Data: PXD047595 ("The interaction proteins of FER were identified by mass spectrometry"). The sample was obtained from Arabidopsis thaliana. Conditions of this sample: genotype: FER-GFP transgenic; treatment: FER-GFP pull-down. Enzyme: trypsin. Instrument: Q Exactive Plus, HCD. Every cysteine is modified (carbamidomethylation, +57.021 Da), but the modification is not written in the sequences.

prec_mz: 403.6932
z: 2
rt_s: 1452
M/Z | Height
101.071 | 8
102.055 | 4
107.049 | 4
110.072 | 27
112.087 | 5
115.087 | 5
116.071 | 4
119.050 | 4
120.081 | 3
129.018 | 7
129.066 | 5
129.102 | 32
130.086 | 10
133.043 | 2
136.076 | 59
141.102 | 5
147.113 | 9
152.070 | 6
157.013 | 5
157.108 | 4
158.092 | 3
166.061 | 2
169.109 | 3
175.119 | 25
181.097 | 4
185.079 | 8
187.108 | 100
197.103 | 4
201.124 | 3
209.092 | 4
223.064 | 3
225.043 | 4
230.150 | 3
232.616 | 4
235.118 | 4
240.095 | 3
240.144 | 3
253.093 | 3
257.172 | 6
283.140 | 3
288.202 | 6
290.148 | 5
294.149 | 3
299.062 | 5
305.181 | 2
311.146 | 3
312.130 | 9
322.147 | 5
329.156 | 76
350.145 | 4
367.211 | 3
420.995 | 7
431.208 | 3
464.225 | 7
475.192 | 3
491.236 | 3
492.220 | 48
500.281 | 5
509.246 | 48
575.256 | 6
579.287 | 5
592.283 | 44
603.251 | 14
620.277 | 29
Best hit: RGDYQPA (60%); or none of these (40%)
Explained peaks: 101.07 -> immonium Q, 112.09 -> immonium R-NH3, 136.08 -> immonium Y, 187.11 -> y2, 197.10 -> b2-NH3, 311.15 -> b3-H2O, 312.13 -> b3-NH3, 329.16 -> b3, 464.23 -> a4, 475.19 -> b4-NH3, 492.22 -> b4, 575.26 -> y5-H2O, 592.28 -> a5, 603.25 -> b5-NH3, 620.28 -> b5